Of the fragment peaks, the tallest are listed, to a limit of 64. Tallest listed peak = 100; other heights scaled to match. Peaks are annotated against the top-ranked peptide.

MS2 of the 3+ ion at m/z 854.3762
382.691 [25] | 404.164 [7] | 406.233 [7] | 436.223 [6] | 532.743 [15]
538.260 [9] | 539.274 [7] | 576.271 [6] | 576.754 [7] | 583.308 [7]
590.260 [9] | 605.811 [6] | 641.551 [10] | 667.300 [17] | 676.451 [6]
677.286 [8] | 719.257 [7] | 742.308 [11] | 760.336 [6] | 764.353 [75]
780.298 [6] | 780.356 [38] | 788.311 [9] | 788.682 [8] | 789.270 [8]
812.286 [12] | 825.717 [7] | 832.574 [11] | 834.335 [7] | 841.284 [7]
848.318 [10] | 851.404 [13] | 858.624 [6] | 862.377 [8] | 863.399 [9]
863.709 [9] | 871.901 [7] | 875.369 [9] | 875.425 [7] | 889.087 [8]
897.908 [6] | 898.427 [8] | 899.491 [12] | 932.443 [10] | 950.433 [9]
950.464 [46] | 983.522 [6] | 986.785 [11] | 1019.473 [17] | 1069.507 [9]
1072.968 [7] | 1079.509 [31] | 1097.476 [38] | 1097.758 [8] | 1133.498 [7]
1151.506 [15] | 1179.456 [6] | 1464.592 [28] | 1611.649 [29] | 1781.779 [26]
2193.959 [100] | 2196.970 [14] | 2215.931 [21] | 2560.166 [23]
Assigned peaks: 2193.959 y19; 764.353 y6; 780.356 b7; 1097.476 y19++; 1781.779 y15; 667.300 y5; 1151.506 y10; 532.743 y9++; 538.260 y4; 1133.498 y10-H2O
Sequence: GFYPSDISVEWESN[Deamidated]GQPENNYK (about even, 55%); else GFYPSDISVEWESNGQ[Deamidated]PENNYK (less likely, 30%)
Localization is not certain.

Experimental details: The proteins had been digested by trypsin. Instrument of acquisition: Q Exactive.